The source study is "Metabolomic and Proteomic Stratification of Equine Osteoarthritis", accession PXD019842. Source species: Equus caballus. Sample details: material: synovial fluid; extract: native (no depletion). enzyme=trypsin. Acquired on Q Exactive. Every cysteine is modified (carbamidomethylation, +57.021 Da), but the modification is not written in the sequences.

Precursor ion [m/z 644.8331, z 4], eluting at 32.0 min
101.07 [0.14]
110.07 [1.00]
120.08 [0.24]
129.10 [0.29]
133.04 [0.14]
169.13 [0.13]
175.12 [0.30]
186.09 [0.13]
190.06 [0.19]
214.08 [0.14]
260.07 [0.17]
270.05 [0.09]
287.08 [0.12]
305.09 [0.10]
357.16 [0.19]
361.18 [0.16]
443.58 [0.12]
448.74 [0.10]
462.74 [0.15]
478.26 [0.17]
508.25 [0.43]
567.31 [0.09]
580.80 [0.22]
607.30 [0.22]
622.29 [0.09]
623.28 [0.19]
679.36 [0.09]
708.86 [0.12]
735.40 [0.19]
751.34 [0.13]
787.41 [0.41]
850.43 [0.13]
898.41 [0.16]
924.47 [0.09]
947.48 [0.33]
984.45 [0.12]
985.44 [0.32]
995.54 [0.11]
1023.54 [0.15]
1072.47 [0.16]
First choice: RPIAFSDHVHPVCLPDKETTTR, 0.90
Formula: C112H178N34O34S | Monoisotopic mass: 2575.2965 Da | Error: +2.6 ppm | Bonds covered: 10 of 21 | From protein: Prothrombin (F2, F7BFJ1) | Residues: 470-491
Fragment matches: 110.07 immonium H; 787.41 b7+; 947.48 y8+; 175.12 y1+; 120.08 immonium F; 607.30 y5+; 580.80 b10++; 357.16 internal PVC; 735.40 y6+; 478.26 y4+; 1023.54 b9+; 462.74 b8++; 133.04 immonium C(cam); 850.43 y7+; 708.86 y12++; 995.54 a9+; 924.47 b8+